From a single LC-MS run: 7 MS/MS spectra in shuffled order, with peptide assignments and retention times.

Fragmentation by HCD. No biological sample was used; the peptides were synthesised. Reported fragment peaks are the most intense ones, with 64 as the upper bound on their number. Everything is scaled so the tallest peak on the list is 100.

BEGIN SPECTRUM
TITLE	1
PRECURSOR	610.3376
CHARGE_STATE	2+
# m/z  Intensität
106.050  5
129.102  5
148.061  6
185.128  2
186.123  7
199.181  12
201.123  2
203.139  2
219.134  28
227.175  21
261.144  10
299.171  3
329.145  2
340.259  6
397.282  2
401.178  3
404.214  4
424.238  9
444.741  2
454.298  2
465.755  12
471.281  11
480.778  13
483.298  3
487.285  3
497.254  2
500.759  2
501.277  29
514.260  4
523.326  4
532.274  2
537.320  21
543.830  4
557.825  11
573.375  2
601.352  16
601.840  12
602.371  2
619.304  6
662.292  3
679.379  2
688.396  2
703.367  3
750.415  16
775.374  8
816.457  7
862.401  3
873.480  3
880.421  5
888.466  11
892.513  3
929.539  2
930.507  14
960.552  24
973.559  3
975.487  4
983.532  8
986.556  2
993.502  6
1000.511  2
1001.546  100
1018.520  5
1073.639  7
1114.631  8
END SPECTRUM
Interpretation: IILGGFSQGGALS (confident, 99%)
Identified fragments:
mz,ion
106.050,y(1)
219.134,y(2)
404.214,y(5)
532.274,y(6)
619.304,y(7)
880.421,y(10)
993.502,y(11)
227.175,b(2)
340.259,b(3)
397.282,b(4)
454.298,b(5)
688.396,b(7)
816.457,b(8)
873.480,b(9)
930.507,b(10)
1001.546,b(11)
1114.631,b(12)
201.123,y(2)-H2O
514.260,y(6)-H2O
862.401,y(10)-H2O
975.487,y(11)-H2O
983.532,b(11)-H2O
199.181,a(2)
185.128,int(AL)
299.171,int(GGAL)
Elution time: 46.5 minutes

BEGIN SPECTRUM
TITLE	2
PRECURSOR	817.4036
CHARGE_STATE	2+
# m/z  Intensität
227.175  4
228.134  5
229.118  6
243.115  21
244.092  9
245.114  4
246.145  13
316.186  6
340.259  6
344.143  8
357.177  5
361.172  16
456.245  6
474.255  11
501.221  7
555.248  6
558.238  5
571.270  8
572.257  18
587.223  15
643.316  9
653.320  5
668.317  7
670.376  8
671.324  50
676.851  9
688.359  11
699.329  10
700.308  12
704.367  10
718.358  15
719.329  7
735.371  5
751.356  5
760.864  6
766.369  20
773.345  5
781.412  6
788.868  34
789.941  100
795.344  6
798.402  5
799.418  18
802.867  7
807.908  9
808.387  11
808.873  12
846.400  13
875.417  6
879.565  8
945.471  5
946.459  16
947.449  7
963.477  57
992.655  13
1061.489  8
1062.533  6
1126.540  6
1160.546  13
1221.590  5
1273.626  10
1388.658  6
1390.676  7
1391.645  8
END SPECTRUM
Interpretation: LEEEAVFGADVLDQV (confident, 99%)
Identified fragments:
mz,ion
246.145,y(2)
361.172,y(3)
474.255,y(4)
688.359,y(6)
963.477,y(9)
1062.533,y(10)
501.221,b(4)
572.257,b(5)
671.324,b(6)
875.417,b(8)
946.459,b(9)
1061.489,b(10)
1160.546,b(11)
1273.626,b(12)
1388.658,b(13)
228.134,y(2)-H2O
229.118,y(2)-NH3
344.143,y(3)-NH3
456.245,y(4)-H2O
798.402,y(8)-H2O
945.471,y(9)-H2O
653.320,b(6)-H2O
808.387,precursor-H2O^2
244.092,int(DQ)
357.177,int(LDQ)
Elution time: 54.0 minutes

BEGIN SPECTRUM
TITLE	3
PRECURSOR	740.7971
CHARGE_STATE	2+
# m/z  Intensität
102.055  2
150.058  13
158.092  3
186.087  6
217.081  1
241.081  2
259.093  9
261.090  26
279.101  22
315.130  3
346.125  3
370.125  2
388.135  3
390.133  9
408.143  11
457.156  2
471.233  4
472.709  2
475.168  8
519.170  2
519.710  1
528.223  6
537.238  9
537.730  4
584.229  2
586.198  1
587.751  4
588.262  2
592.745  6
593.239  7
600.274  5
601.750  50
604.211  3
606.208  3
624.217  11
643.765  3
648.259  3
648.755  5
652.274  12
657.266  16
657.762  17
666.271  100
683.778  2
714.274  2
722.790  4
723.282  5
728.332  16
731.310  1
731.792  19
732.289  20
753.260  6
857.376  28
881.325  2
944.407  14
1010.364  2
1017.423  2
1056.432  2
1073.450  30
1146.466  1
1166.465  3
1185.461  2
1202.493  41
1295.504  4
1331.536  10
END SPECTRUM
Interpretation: NAEREQESEEEM (confident, 99%)
Identified fragments:
mz,ion
150.058,y(1)
279.101,y(2)
408.143,y(3)
624.217,y(5)
753.260,y(6)
881.325,y(7)
1010.364,y(8)
1166.465,y(9)
1295.504,y(10)
648.259,y(10)^2
683.778,y(11)^2
186.087,b(2)
315.130,b(3)
471.233,b(4)
600.274,b(5)
728.332,b(6)
857.376,b(7)
944.407,b(8)
472.709,b(8)^2
1073.450,b(9)
1202.493,b(10)
601.750,b(10)^2
1331.536,b(11)
666.271,b(11)^2
261.090,y(2)-H2O
390.133,y(3)-H2O
606.208,y(5)-H2O
1056.432,b(9)-NH3
528.223,b(9)-H2O^2
1185.461,b(10)-NH3
592.745,b(10)-H2O^2
593.239,b(10)-NH3^2
657.266,b(11)-H2O^2
657.762,b(11)-NH3^2
158.092,a(2)
731.792,precursor-H2O^2
732.289,precursor-NH3^2
217.081,int(ES)
241.081,int(EE-H2O)
259.093,int(EE)
346.125,int(ESE)
370.125,int(EEE-H2O)
388.135,int(EEE)
475.168,int(ESEE)
102.055,immonium E
648.755,y(10)^2+i
Elution time: 16.6 minutes

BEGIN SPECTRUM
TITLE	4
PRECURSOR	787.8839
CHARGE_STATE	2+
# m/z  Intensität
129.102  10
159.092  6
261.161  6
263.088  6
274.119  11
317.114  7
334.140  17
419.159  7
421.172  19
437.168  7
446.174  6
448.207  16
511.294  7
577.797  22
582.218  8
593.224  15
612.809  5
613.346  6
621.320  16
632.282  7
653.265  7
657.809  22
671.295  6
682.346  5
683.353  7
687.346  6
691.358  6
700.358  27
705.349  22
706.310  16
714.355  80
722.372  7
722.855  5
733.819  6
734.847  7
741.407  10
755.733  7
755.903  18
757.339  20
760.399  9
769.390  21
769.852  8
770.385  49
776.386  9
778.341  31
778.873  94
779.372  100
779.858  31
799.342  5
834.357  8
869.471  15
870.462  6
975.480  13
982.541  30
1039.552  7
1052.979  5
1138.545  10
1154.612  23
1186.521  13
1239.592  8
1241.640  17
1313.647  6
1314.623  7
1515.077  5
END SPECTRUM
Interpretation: FIKHSQQIGDSWE (confident, 99%)
Identified fragments:
mz,ion
334.140,y(2)
421.172,y(3)
593.224,y(5)
706.310,y(6)
834.357,y(7)
1186.521,y(10)
1314.623,y(11)
657.809,y(11)^2
261.161,b(2)
613.346,b(5)
741.407,b(6)
869.471,b(7)
982.541,b(8)
1039.552,b(9)
1154.612,b(10)
577.797,b(10)^2
1241.640,b(11)
621.320,b(11)^2
714.355,b(12)^2
612.809,b(11)-NH3^2
705.349,b(12)-H2O^2
778.873,precursor-H2O^2
779.372,precursor-NH3^2
274.119,int(SW)
159.092,immonium W
Elution time: 26.8 minutes

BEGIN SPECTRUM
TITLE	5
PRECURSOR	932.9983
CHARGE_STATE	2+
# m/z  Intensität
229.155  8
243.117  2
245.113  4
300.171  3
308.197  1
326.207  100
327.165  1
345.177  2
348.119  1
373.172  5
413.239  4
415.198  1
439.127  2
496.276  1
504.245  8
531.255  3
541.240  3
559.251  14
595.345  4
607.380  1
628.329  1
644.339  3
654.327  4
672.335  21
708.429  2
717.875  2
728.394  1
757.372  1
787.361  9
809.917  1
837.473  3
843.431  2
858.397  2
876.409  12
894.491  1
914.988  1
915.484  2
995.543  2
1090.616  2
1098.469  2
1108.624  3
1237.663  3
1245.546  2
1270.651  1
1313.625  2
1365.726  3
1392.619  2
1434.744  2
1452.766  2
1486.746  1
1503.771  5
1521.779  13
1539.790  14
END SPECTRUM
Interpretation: TPSPLVLEGTIEQSSPPL (confident, 99%)
Identified fragments:
mz,ion
229.155,y(2)
326.207,y(3)
413.239,y(4)
628.329,y(6)
757.372,y(7)
1270.651,y(12)
496.276,b(5)
595.345,b(6)
708.429,b(7)
837.473,b(8)
894.491,b(9)
995.543,b(10)
1108.624,b(11)
1237.663,b(12)
1365.726,b(13)
1452.766,b(14)
1539.790,b(15)
308.197,y(3)-H2O
1090.616,b(11)-H2O
1434.744,b(14)-H2O
1521.779,b(15)-H2O
607.380,int(PSPLVL)
Elution time: 52.4 minutes

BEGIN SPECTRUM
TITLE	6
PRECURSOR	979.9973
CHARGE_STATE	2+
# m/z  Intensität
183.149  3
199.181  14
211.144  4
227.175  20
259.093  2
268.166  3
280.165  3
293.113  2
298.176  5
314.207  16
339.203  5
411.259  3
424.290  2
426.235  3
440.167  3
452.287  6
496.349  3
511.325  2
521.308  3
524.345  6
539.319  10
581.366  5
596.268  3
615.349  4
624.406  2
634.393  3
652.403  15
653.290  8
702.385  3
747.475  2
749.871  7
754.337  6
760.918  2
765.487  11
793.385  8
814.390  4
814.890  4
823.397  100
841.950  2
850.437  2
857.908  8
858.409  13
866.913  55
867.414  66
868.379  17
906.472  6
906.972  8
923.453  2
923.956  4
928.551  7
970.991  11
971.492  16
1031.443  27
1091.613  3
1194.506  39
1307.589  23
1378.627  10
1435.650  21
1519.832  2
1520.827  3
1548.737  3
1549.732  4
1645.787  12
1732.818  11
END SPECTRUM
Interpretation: ILSPLGALYYNTGRYEE (confident, 99%)
Identified fragments:
mz,ion
440.167,y(3)
596.268,y(4)
653.290,y(5)
754.337,y(6)
868.379,y(7)
1031.443,y(8)
1194.506,y(9)
1307.589,y(10)
1378.627,y(11)
1435.650,y(12)
1548.737,y(13)
1645.787,y(14)
823.397,y(14)^2
1732.818,y(15)
866.913,y(15)^2
923.453,y(16)^2
227.175,b(2)
314.207,b(3)
411.259,b(4)
524.345,b(5)
581.366,b(6)
652.403,b(7)
765.487,b(8)
928.551,b(9)
1091.613,b(10)
1519.832,b(14)
841.950,b(15)^2
906.472,b(16)^2
259.093,y(2)-H2O
814.390,y(14)-H2O^2
814.890,y(14)-NH3^2
857.908,y(15)-H2O^2
634.393,b(7)-H2O
747.475,b(8)-H2O
199.181,a(2)
496.349,a(5)
624.406,a(7)
970.991,precursor-H2O^2
971.492,precursor-NH3^2
183.149,int(PL-CO)
211.144,int(PL)
268.166,int(PLG)
280.165,int(LSP-H2O)
293.113,int(YE)
298.176,int(LSP)
339.203,int(PLGA)
452.287,int(PLGAL)
615.349,int(PLGALY)
858.409,y(15)-H2O^2+i
867.414,y(15)^2+i
906.972,b(16)^2+i
923.956,y(16)^2+i
1520.827,b(14)+i
1549.732,y(13)+i
Elution time: 49.8 minutes

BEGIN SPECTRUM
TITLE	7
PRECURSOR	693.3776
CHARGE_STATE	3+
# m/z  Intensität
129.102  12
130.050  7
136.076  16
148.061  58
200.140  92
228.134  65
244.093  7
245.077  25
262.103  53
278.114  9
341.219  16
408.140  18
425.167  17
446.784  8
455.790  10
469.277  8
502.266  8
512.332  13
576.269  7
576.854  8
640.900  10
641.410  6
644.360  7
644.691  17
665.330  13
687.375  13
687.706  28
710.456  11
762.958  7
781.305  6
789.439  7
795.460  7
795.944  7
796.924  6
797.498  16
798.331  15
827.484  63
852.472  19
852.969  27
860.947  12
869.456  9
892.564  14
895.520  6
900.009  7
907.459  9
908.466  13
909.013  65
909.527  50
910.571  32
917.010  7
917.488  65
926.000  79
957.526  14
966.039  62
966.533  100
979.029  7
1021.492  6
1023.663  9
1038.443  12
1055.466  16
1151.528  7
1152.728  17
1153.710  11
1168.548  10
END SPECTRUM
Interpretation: NILQKISILEKPFEYNE (confident, 99%)
Identified fragments:
mz,ion
148.061,y(1)
262.103,y(2)
425.167,y(3)
798.331,y(6)
1055.466,y(8)
1168.548,y(9)
869.456,y(14)^2
926.000,y(15)^2
228.134,b(2)
341.219,b(3)
469.277,b(4)
710.456,b(6)
910.571,b(8)
455.790,b(8)^2
1023.663,b(9)
512.332,b(9)^2
576.854,b(10)^2
640.900,b(11)^2
762.958,b(13)^2
827.484,b(14)^2
909.013,b(15)^2
966.039,b(16)^2
130.050,y(1)-H2O
244.093,y(2)-H2O
245.077,y(2)-NH3
408.140,y(3)-NH3
781.305,y(6)-NH3
1038.443,y(8)-NH3
1151.528,y(9)-NH3
576.269,y(9)-NH3^2
860.947,y(14)-NH3^2
917.488,y(15)-NH3^2
892.564,b(8)-H2O
446.784,b(8)-H2O^2
900.009,b(15)-H2O^2
957.526,b(16)-NH3^2
200.140,a(2)
687.375,precursor-H2O^3
687.706,precursor-NH3^3
278.114,int(YN)
502.266,int(EKPF)
136.076,immonium Y
966.533,b(16)^2+i
Elution time: 49.5 minutes